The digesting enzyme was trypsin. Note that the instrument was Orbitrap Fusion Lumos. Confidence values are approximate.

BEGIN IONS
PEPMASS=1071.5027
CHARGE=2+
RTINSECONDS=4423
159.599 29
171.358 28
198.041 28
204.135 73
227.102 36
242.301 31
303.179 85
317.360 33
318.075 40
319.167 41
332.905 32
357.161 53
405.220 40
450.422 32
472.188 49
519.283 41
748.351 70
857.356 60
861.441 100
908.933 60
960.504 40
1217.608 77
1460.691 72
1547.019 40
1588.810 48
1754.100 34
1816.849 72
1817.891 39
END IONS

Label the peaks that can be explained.
204.135  y2 +GK
319.167  y3 +D
519.283  y5 +TV
748.351  y7 +ND
861.441  y8 +L
960.504  y9 +V
1217.608  y11 +EQ
1460.691  y13 +DQ
1816.849  y16 +PMQ
908.933  y16^2
227.102  b2 +EP
405.220  b4-H2O
357.161  int PMQ
472.188  int PMQD

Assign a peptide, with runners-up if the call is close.
EPVPMQDQEQVLNDTVDGK [high, 99%]

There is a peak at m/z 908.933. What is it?
m/z 908.933, ion y16^2, the last 16 residues (PMQDQEQVLNDTVDGK), charge 2+.

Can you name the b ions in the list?
b2.